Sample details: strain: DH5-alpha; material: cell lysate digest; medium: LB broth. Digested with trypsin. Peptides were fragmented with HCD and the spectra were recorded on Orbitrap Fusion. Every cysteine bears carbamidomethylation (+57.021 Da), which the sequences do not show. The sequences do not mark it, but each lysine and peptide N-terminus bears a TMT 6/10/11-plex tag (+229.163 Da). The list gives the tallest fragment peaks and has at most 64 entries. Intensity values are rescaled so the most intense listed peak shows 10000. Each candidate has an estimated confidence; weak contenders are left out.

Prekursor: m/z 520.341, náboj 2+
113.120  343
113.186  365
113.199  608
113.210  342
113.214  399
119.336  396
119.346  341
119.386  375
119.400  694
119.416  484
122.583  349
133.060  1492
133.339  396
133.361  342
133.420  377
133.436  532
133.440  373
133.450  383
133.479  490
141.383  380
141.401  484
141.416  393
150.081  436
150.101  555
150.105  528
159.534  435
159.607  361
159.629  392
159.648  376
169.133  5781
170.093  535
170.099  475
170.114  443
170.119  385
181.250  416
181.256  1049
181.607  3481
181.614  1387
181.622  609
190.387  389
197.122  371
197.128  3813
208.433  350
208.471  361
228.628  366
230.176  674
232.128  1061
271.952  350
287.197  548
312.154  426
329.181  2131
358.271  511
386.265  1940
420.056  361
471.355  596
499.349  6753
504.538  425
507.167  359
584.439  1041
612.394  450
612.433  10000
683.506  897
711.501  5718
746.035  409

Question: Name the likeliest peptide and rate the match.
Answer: GVLIVPVN (confidence 0.99)

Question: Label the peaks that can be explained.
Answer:
- y1, 133.060
- y2, 232.128
- y3, 329.181
- b1, 287.197
- b2, 386.265
- b3, 499.349
- b4, 612.433
- b5, 711.501
- y3-17, 312.154
- a2, 358.271
- a3, 471.355
- a4, 584.439
- a5, 683.506
- int VP-28, 169.133
- int VP, 197.128

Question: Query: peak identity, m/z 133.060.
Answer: The signal at m/z 133.060 corresponds to y1, namely the last residue (N), charge 1+.